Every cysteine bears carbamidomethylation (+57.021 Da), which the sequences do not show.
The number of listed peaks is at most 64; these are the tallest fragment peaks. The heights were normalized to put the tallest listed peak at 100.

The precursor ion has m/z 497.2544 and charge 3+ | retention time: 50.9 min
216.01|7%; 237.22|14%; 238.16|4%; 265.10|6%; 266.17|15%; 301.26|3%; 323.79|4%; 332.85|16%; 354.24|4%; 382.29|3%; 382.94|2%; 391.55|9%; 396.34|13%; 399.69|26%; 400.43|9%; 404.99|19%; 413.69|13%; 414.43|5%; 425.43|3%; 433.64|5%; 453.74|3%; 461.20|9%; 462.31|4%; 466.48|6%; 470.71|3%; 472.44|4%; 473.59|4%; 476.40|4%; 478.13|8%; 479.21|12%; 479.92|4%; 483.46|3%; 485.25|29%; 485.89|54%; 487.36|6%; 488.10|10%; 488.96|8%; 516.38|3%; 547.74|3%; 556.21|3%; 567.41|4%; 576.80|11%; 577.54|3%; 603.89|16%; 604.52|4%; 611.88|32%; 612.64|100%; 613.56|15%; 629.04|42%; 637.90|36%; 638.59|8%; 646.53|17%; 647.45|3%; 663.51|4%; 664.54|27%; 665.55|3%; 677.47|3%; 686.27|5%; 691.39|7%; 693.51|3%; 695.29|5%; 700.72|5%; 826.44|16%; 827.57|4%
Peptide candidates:
1. TNYHYFPTAELK[Label:13C(6)] (0.98)
Elemental formula: C64[13C]6H98N16O20
Precursor error: +4.6 ppm
Explained intensity: 45%
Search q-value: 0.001
From protein: Pro-apoptotic serine protease NMA111 (NMA111, P53920)
Position in protein: 965-976
Organism: Saccharomyces cerevisiae
Ions assigned:
ion	m/z
b10++	612.64
y10-H2O++	629.04
y10++	637.90
y6	664.54
b6-H2O++	404.99
b10-H2O++	603.89
y6++	332.85
b6	826.44
y2	266.17
b6++	413.69
y8++	488.10
y4	466.48
b6 M+1	827.57
y5	567.41
y6 M+1	665.55
b4	516.38

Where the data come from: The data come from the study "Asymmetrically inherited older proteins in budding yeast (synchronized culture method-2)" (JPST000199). Sample source (organism): Saccharomyces cerevisiae. Conditions of this sample: run type: fraction series; material: mother cells; time: one synchronized cell cycle from virgin G1 cells; fraction: 14. Peptides were generated by digestion with trypsin. Instrument used: LTQ Orbitrap. The fragment scans are low resolution (about ±0.5 m/z).